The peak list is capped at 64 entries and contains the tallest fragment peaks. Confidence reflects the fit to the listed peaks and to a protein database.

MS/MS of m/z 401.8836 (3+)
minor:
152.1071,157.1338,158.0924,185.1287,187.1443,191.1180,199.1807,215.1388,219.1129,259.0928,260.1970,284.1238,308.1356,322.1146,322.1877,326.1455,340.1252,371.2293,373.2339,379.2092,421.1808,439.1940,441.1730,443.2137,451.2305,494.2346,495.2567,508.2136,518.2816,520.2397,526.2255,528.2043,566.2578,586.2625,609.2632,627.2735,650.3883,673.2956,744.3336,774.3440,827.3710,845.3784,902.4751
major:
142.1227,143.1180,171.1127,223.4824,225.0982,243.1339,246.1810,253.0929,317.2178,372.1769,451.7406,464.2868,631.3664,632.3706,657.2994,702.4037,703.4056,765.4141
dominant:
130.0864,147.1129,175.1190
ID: LTSHDSVFAVK
Est. probability: 99%
Mods: none; Calculated monoisotopic mass: 1202.6295 Da; Precursor mass error: -0.5 ppm; Explained intensity: 38%; Cleavages seen: 8 of 10; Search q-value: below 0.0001; Neutral mass: 1202.629 Da
Assigned peaks: y1-NH3 (130.0864), y1 (147.1129), a2 (187.1443), b2 (215.1388), y2 (246.1810), int TSH-H2O (308.1356), y3 (317.2178), int SHD-H2O (322.1146), int TSH (326.1455), int SHD (340.1252), int HDSV (439.1940), int TSHD (441.1730), y8^2 (451.7406), y4 (464.2868), y9^2 (495.2567), y6-H2O (632.3706), y6 (650.3883), y7 (765.4141), y8 (902.4751)

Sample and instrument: The sample was taken from Cajanus cajan. Sample details: material: leaf. The proteins had been digested by trypsin. For these measurements the instrument was Q Exactive HF.